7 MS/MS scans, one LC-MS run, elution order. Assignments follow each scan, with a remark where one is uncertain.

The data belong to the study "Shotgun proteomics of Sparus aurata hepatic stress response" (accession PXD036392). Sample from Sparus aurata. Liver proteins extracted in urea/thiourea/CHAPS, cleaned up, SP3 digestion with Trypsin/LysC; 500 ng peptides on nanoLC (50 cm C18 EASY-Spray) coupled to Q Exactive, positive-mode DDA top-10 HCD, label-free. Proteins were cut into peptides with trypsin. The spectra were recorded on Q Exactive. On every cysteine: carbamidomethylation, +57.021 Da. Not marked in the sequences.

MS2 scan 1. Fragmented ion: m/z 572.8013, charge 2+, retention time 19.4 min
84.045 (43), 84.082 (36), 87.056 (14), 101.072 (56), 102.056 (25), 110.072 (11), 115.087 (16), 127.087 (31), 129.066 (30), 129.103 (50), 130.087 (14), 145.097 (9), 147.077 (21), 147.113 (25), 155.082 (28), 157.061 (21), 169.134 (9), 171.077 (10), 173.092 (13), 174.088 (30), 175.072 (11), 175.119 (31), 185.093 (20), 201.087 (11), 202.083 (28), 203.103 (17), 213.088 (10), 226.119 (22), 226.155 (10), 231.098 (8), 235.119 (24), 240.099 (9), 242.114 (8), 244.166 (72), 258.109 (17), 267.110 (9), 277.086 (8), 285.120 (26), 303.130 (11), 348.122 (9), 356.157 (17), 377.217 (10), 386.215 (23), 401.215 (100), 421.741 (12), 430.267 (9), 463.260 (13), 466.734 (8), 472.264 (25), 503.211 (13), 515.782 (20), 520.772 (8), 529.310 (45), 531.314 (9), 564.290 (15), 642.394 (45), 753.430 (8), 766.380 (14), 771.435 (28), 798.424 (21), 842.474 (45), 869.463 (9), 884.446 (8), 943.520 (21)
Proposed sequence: NSTAELKPER
Confidence: near certain
Mods: none
Monoisotopic mass: 1143.5884 Da
Backbone bonds with an ion: 8 of 9
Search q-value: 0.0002
Protein's organism: Sparus aurata
Measured neutral mass: 1143.588 Da
Fragment annotation: imm. E-H2O = 84.045, imm. K-NH3 = 84.082, a1+ = 87.056, imm. E = 102.056, internal TA-CO = 145.097, internal TA-H2O = 155.082, internal TA = 173.092, a2+ = 174.088, y1+ = 175.119, internal AE = 201.087, b2+ = 202.083, internal KP = 226.155, b3-H2O+ = 285.120, b3+ = 303.130, b4-H2O+ = 356.157, y6-H2O++ = 377.217, y3+ = 401.215, y7++ = 421.741, y8-H2O++ = 463.260, y8++ = 472.264, b5+ = 503.211, y9++ = 515.782, y4+ = 529.310, parent-NH3++ = 564.290, y5+ = 642.394, y6-H2O+ = 753.430, y6+ = 771.435, y7+ = 842.474, y8+ = 943.520

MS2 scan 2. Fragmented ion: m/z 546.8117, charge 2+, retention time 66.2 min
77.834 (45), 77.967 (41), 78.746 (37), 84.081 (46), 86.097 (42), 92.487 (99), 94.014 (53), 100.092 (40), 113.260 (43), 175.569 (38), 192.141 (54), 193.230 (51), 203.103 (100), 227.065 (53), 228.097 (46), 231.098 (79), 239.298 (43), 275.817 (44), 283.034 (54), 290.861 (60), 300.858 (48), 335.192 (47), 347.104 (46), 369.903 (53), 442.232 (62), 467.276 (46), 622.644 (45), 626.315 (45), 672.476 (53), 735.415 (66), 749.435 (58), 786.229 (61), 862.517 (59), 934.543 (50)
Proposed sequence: TEISLTLTSK
Confidence: very likely
Mods: none
Monoisotopic mass: 1091.6074 Da
Backbone bonds with an ion: 3 of 9
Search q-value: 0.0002
Protein's organism: Sparus aurata
Measured neutral mass: 1091.609 Da
Fragment annotation: imm. K-NH3 = 84.081, imm. L/I = 86.097, a2+ = 203.103, b2+ = 231.098, y3+ = 335.192, y7+ = 749.435, y8+ = 862.517

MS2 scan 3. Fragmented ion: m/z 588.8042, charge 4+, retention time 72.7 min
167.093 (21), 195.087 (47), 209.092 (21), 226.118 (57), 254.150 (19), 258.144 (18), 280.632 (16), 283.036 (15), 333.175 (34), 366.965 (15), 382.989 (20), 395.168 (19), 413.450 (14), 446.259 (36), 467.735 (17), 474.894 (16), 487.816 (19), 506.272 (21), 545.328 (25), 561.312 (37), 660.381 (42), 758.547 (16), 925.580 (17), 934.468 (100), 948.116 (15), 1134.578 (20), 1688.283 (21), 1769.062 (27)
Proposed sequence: HGPVGLVHVDAHADTSDVVLGEK
Confidence: very likely
Mods: none
Monoisotopic mass: 2351.1870 Da
Backbone bonds with an ion: 7 of 22
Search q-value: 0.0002
Protein's organism: Sparus aurata
Measured neutral mass: 2351.188 Da
Fragment annotation: y3++ = 167.093, b2+ = 195.087, internal GPV = 254.150, y2-H2O+ = 258.144, y3+ = 333.175, internal DAHA = 395.168, y4+ = 446.259, b10++ = 506.272, y5+ = 545.328, b6+ = 561.312, b7+ = 660.381

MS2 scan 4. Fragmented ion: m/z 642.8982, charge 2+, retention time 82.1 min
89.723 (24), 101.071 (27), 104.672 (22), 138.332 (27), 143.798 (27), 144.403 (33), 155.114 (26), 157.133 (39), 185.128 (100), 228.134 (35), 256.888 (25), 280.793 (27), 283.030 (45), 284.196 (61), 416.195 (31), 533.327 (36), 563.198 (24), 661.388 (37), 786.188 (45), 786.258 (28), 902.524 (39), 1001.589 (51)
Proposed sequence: LAVVQLQVTSVK
Confidence: very likely
Mods: none
Monoisotopic mass: 1283.7813 Da
Backbone bonds with an ion: 5 of 11
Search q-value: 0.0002
Protein's organism: Sparus aurata
Measured neutral mass: 1283.782 Da
Fragment annotation: imm. Q = 101.071, a2+ = 157.133, b2+ = 185.128, internal VQ = 228.134, b3+ = 284.196, y5+ = 533.327, y6+ = 661.388, y8+ = 902.524, y9+ = 1001.589

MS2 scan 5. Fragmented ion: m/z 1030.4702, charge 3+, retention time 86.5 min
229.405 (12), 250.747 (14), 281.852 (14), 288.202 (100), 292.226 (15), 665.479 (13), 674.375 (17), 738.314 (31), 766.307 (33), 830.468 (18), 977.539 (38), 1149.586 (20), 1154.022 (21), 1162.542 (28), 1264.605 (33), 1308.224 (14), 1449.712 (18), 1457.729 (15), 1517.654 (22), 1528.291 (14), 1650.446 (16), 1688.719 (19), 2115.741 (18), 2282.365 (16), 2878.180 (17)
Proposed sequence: [+42.0106]-ANNTADHPPGNSVAEGNHDGDFGVTVADLR
Confidence: very likely
Mods: acetylation on the N-terminus
Monoisotopic mass: 3088.3871 Da
Backbone bonds with an ion: 9 of 29
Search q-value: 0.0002
Protein's organism: Sparus aurata
Measured neutral mass: 3088.389 Da
Fragment annotation: y2+ = 288.202, y6+ = 674.375, a7+ = 738.314, b7+ = 766.307, y8+ = 830.468, y9+ = 977.539, y11+ = 1149.586, y23-NH3++ = 1154.022, y23++ = 1162.542, y12+ = 1264.605, b15+ = 1517.654, b17+ = 1688.719

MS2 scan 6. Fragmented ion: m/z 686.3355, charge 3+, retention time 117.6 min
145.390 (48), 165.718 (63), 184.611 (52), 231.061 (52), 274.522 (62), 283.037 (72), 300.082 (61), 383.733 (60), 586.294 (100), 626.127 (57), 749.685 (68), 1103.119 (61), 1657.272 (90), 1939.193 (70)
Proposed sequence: DDSVPVGQNLAIFDGPEQR
Confidence: toss-up
Measured neutral mass: 2055.985 Da
Fragment annotation: b2+ = 231.061, b3-H2O+ = 300.082, y5+ = 586.294

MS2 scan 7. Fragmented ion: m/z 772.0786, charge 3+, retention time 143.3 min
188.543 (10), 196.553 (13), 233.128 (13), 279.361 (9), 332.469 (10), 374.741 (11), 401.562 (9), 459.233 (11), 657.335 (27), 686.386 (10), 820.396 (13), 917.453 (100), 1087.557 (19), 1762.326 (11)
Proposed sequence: LPAALGYTQGAALGIPYFTAYR
Confidence: toss-up
Measured neutral mass: 2313.214 Da
Fragment annotation: y7++ = 459.233, y5+ = 657.335, b7+ = 686.386, y6+ = 820.396, y7+ = 917.453, y9+ = 1087.557